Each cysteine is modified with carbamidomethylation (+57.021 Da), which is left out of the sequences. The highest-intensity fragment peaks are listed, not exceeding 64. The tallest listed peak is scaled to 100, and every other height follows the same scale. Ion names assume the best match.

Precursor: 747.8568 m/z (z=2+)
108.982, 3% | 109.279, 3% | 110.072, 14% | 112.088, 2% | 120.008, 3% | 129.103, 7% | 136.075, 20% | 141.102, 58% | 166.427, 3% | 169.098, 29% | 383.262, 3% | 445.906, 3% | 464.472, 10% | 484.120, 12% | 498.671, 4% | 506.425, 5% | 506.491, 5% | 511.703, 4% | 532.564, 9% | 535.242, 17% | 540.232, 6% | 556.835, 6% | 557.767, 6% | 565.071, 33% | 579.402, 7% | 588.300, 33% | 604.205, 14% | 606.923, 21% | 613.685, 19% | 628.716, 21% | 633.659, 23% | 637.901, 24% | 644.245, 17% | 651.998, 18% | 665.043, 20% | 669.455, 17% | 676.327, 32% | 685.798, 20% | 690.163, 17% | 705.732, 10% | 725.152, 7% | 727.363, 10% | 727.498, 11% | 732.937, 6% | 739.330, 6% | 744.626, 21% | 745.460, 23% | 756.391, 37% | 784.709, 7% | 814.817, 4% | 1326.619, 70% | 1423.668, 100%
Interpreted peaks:
| m/z | ion |
|---|---|
| 1326.619 | y11 |
| 1423.668 | y12 +P |
| 169.098 | b2 +AP |
| 141.102 | a2 |
| 739.330 | p-NH3^2+ |
| 112.088 | Imm-R-NH3 |
Candidates, best first:
* APEILMGMDFNTR, 60%

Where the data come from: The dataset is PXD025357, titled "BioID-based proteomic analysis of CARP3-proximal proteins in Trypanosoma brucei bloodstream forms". Source species: Trypanosoma brucei. The study asks which proteins lie close to the flagellar tip protein CARP3, which is needed for social motility and tsetse fly salivary gland colonization in Trypanosoma brucei. Sample conditions: material: cells; time: bloodstream form. Proteolytic enzyme: trypsin. Note that the instrument was Q Exactive. Fragment m/z values are singly charged equivalents where a charge could be assigned, and as recorded otherwise.